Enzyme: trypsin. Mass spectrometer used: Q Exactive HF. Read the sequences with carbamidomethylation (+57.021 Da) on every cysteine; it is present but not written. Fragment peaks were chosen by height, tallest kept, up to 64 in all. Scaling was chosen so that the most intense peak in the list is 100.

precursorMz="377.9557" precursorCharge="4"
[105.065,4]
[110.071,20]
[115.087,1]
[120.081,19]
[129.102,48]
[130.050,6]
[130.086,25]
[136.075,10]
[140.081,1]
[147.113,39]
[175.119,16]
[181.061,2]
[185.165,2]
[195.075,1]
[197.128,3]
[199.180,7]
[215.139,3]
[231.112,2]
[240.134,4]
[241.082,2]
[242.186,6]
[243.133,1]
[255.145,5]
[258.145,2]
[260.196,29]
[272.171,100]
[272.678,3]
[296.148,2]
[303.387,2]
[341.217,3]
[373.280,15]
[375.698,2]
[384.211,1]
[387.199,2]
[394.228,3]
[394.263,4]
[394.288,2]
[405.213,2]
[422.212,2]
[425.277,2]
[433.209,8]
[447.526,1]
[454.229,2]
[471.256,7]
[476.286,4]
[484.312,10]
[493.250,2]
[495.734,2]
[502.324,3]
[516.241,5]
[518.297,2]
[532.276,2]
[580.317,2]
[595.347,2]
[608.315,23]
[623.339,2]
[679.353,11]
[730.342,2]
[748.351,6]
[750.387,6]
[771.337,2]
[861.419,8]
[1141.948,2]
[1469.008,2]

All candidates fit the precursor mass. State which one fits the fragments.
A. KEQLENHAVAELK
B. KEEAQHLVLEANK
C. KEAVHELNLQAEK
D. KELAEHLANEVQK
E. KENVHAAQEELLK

Which one? E, KENVHAAQEELLK.

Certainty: confident, 99%
Identified fragments:
- immonium H, 110.071
- y1-H2O, 129.102
- y1-NH3, 130.086
- y1, 147.113
- int(EL-CO), 215.139
- b2-H2O, 240.134
- y2-H2O, 242.186
- int(EL), 243.133
- b2, 258.145
- y2, 260.196
- b5-NH3²⁺, 296.148
- y3, 373.280
- b7²⁺, 375.698
- int(NVHA), 422.212
- b4-NH3, 454.229
- b4, 471.256
- y4-H2O, 484.312
- b9-NH3²⁺, 495.734
- y4, 502.324
- a5, 580.317
- b5, 608.315
- b6, 679.353
- b7, 750.387
- b8-NH3, 861.419